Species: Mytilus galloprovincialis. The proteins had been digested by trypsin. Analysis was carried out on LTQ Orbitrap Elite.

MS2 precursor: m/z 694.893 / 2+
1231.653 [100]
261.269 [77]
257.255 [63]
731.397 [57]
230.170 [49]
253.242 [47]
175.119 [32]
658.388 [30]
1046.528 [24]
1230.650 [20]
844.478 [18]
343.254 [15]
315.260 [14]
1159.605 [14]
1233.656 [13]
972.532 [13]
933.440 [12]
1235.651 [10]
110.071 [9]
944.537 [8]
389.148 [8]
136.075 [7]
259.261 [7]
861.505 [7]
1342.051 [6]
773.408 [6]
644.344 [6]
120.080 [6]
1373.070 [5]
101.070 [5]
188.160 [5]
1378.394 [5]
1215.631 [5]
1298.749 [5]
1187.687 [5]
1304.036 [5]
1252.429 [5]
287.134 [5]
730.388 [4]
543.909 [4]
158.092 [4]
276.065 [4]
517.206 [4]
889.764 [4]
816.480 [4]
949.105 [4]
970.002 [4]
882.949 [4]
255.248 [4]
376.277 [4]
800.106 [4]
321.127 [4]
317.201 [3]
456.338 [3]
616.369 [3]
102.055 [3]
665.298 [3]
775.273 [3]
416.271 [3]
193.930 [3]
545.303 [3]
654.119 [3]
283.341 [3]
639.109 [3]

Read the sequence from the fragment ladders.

For precursor m/z 694.893 and charge 2+: neutral mass 1387.771 Da.

Series: y; read from: C-terminus; start: water plus a proton (19.018):
y1 175.119: +156.101 = R
y 545.303: +370.184 = a stretch that the mass alone does not identify
y 658.388: +113.085 = L/I
y 773.408: +115.020 = D
y 933.440: +160.032 = C(+57.02)
y 1046.528: +113.088 = L/I
Last y ion to whole peptide (MH+): 342.25 = L/I with the terminal +229.16

Here is the b series, read from the N-terminus and starting from a proton (1.007):
b1 343.254: +342.247 = L/I with the terminal +229.16
b2 456.338: +113.084 = L/I
b3 616.369: +160.031 = C(+57.02)
b4 731.397: +115.028 = D
b5 844.478: +113.081 = L/I
b6 972.532: +128.054 = Q
Remainder from the last b ion to MH+ minus water: 398.24 = a stretch that the mass alone does not identify

From b 972.532, y 175.119 and the neutral mass: 242.14 = a gap that could be E + L/I

Sequence with mass gaps: [+229.1629]-LLC[+57.0215]DLQ[gap 242.14]R. Leu and Ile weigh the same, so both are written L.

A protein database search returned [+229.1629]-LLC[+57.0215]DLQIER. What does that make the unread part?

IE weighs 242.127, for the gap of 242.14.
Calculated mass 1387.770 Da; observed 1387.771 Da.

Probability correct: 0.99
Peak labels: {"imm(Q)": 101.070, "imm(E)": 102.055, "y1-NH3": 158.092, "y1": 175.119, "cleaved tag": 230.170, "y2-NH3": 287.134, "a1": 315.260, "b1": 343.254, "internal LC[+57.0215]D": 389.148, "b2": 456.338, "internal C[+57.0215]DLQ": 517.206, "y4": 545.303, "b3": 616.369, "y5": 658.388, "b4": 731.397, "y6": 773.408, "a5": 816.480, "b5": 844.478, "y7": 933.440, "a6": 944.537, "b6": 972.532, "y8": 1046.528}